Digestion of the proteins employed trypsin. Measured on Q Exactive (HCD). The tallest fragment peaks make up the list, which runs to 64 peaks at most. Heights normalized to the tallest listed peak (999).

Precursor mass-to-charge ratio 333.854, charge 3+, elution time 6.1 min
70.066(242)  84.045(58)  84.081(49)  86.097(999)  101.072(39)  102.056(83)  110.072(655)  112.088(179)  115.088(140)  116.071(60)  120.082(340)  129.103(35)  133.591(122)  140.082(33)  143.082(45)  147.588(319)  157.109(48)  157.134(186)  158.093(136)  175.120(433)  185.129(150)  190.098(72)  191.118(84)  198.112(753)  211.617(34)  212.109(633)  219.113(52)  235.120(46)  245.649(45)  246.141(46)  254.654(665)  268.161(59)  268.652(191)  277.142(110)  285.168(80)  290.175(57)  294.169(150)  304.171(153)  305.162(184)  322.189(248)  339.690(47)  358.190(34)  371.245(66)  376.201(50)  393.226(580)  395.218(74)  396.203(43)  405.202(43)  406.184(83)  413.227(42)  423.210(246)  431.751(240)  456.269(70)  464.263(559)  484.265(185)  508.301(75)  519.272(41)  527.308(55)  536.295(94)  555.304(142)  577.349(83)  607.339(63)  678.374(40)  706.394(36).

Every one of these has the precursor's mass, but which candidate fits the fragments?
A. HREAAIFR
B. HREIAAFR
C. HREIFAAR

Choice B, HREIAAFR.

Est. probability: 0.99
Labelled peaks:
175.120  y1 +R
322.189  y2 +F
393.226  y3 +A
464.263  y4 +A
577.349  y5 +I
706.394  y6 +E
431.751  y7^2+ +R
294.169  b2 +HR
147.588  b2^2+
423.210  b3 +E
212.109  b3^2+
536.295  b4 +I
268.652  b4^2+
607.339  b5 +A
304.171  b5^2+
678.374  b6 +A
339.690  b6^2+
413.227  b7^2+ +F
157.109  y1-18
158.093  y1-17
305.162  y2-17
376.201  y3-17
277.142  b2-17
405.202  b3-18
406.184  b3-17
519.272  b4-17
395.218  a3
508.301  a4
115.088  AA-28 internal
143.082  AA internal
157.134  IA-28 internal
185.129  IA internal
191.118  AF-28 internal
219.113  AF internal
84.045  E-18 immonium
86.097  L/I immonium
102.056  E immonium
110.072  H immonium
112.088  R-17 immonium
120.082  F immonium